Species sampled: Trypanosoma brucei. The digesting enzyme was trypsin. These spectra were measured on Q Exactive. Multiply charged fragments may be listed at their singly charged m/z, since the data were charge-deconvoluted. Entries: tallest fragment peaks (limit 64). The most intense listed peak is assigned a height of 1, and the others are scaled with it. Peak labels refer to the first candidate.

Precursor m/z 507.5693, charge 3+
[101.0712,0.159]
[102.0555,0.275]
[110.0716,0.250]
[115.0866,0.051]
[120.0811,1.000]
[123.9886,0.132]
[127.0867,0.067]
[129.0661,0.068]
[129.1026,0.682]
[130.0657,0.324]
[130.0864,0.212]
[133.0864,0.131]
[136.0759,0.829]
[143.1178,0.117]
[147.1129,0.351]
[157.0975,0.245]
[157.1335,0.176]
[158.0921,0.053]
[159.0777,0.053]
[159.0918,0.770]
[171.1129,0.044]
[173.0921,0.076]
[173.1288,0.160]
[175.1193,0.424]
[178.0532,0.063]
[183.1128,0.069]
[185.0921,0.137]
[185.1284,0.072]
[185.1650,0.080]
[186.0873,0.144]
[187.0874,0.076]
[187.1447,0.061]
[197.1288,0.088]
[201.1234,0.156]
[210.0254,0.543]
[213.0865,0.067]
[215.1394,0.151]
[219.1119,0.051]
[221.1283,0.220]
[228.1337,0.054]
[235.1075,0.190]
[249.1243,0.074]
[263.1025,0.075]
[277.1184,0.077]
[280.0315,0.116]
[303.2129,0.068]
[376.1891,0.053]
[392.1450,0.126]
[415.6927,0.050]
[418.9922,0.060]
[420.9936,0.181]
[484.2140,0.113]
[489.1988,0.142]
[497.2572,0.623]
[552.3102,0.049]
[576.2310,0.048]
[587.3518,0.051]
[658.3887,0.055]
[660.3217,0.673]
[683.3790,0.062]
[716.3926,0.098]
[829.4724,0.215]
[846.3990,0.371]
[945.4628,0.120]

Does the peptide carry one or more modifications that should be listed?
No reportable modification.

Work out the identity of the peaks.
175.12: y1+
497.26: y4+
660.32: y5+
846.40: y6+
945.46: y7+
185.09: b2+
576.23: b5+
158.09: y1-NH3+
157.10: a2+
186.09: internal GQ
213.09: internal PD
235.11: internal DF-CO
249.12: internal FE-CO
263.10: internal DF
277.12: internal FE
376.19: internal FEV
392.15: internal DFE
489.20: internal PDFE
101.07: Q immonium
102.06: E immonium
110.07: H immonium
120.08: F immonium
136.08: Y immonium
159.09: W immonium

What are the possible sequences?
- SPDFEVWYGQHR (99%)